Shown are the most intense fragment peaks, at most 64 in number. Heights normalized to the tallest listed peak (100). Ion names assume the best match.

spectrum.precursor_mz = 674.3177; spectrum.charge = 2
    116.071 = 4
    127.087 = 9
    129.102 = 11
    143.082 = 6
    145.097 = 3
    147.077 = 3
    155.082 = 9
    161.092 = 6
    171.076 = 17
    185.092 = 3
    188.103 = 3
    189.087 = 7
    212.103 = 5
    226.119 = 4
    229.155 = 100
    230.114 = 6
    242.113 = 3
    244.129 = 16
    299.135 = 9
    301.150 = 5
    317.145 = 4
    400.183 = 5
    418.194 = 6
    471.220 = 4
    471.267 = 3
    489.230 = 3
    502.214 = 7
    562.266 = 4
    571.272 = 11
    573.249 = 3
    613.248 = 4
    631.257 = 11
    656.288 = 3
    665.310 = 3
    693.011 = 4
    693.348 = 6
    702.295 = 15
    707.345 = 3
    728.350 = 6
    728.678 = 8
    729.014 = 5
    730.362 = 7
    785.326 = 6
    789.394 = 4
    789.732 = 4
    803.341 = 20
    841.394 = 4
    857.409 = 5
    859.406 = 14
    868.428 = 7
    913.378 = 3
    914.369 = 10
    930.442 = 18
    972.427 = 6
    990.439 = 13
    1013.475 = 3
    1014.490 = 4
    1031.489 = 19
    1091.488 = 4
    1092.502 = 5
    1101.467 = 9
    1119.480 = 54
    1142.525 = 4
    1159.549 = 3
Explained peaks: [(229.155, "y2"), (1119.480, "b10"), (1031.489, "y9"), (930.442, "y8"), (171.076, "b2-18"), (244.129, "internal DK"), (859.406, "y7"), (990.439, "b9"), (571.272, "y10-18^2"), (299.135, "b3-18"), (1101.467, "b10-18"), (730.362, "y6"), (502.214, "internal EDKE"), (189.087, "b2"), (230.114, "internal TQ"), (161.092, "a2"), (418.194, "b4"), (972.427, "b9-18"), (400.183, "b4-18"), (212.103, "internal TQ-18"), (301.150, "internal QTA"), (1091.488, "a10"), (471.220, "b5-18"), (317.145, "b3"), (1142.525, "y10-17"), (841.394, "y7-18"), (1159.549, "y10"), (665.310, "precursor-18^2"), (1013.475, "y9-18"), (489.230, "b5")]
Sequence: STQTAEDKEEPL
Probability: 99%
Other contenders: none
Formula: C55H90N14O25
Calculated mass: 1346.6202 Da
Source protein: Heat shock protein 75 kDa, mitochondrial (TRAP1, Q12931)
Position in protein: 60-71
Taxon: Homo sapiens
Observed mass: 1346.621 Da
Order not shown by the fragments: S1-T2, D7-E9, P11-L12

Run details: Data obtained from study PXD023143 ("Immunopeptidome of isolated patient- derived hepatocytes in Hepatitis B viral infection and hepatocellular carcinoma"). The sample is from Homo sapiens. Sample conditions: extract: HLA-I bound peptides (immunoprecipitation). Proteolytic digestion was not part of the sample preparation. Instrument = Orbitrap Fusion Lumos; fragmentation = HCD.